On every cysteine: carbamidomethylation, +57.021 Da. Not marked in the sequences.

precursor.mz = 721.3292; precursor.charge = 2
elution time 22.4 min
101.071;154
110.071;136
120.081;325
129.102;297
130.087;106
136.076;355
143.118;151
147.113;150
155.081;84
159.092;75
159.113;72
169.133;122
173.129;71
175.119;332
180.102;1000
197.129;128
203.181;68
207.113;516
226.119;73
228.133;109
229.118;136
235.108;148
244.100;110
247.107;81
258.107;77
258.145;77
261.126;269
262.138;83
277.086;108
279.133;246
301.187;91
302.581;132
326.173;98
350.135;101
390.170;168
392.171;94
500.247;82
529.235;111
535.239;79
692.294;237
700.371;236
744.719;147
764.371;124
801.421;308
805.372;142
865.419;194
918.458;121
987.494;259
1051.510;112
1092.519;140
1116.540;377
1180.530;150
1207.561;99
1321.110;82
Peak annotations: 175.119 y1 +R, 392.171 y3 +GC, 529.235 y4 +H, 692.294 y5 +Y, 805.372 y6 +L, 918.458 y7 +L, 1092.519 y9 +SS, 1207.561 y10 +D, 235.108 b2 +SF, 350.135 b3 +D, 987.494 y8-H2O, 207.113 a2, 110.071 Imm-H, 120.081 Imm-F, 136.076 Imm-Y
Best candidate: SFDSSLLYHGCR (prob. 0.99)
Precursor mass error: -1.2 ppm; Intensity explained: 33%; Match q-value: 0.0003; Protein match: Uncharacterized protein (BN1205_062000, A0A125YYX2); Measured neutral mass: 1440.644 Da; Order not shown by the fragments: S1-F2, G10-C11

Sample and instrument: The sample is from Toxoplasma gondii RH. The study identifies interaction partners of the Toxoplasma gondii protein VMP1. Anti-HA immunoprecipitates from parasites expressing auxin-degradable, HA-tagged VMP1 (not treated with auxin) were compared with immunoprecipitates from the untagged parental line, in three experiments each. Recorded for this sample: strain: RH TIR1; material: tachyzoites grown in human foreskin fibroblasts; genotype: VMP1 auxin-inducible degron, HA-tagged; treatment: no auxin (IAA); time: 48 h post-infection; extract: anti-HA immunoprecipitate. Protease: trypsin. How were the spectra acquired? On Q Exactive HF, using HCD.